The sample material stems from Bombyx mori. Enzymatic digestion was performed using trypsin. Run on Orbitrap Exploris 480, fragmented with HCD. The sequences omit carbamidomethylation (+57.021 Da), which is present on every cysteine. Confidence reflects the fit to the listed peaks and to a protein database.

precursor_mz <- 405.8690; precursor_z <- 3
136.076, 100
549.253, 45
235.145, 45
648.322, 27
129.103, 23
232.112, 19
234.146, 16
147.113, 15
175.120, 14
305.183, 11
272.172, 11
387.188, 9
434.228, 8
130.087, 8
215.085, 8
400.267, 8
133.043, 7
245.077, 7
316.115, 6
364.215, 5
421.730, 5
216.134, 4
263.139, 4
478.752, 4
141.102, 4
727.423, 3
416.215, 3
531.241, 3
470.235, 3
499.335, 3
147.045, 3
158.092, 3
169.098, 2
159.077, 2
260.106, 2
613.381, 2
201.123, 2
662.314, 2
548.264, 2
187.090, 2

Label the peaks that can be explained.
  175.12 y1
  272.17 y2
  400.27 y3
  499.34 y4
  613.38 y5
  727.42 y6
  364.22 y6++
  421.73 y7++
  478.75 y8++
  260.11 b2
  158.09 y1-NH3
  470.24 y8-NH3++
  133.04 a1
  232.11 a2

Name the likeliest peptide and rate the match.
{"CVNDNNVKPR": "99%"}

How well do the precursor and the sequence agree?
The deviation from the calculated m/z of 405.8681 is +2.1 ppm.

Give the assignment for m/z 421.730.
m/z 421.730 is y7++: the last 7 residues (DNNVKPR), charge 2+.

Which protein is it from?
Apolipophorins (A0A8R2AHC4), residues 486 to 495; number of other genes with the same peptide: 2.